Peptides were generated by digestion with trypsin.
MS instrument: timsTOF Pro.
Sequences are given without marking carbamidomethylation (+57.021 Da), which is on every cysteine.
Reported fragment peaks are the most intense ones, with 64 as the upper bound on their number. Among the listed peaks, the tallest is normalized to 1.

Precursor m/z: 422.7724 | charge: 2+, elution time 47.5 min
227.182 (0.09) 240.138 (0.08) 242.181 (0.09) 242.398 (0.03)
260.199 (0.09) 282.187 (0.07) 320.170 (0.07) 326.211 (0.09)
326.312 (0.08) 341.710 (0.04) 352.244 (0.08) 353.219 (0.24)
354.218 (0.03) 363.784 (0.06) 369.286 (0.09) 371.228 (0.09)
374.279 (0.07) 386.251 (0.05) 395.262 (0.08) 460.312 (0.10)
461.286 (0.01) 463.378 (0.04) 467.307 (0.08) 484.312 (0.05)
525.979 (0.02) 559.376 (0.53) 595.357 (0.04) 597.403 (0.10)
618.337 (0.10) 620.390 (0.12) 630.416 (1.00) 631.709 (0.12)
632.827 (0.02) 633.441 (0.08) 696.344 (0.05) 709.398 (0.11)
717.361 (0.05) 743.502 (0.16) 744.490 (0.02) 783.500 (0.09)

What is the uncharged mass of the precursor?
843.530 Da [(m/z − 1.00728) × 2].

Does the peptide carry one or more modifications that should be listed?
No, none to report.

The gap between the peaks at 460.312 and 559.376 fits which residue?
Peak-to-peak difference 99.064; matches valine (V), residue mass 99.068.

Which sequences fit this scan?
1. TLAVSILK [99%]

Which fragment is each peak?
ion	m/z
y2	260.199
int(LAVS)	371.228
y4	460.312
y5	559.376
y6	630.416
y7	743.502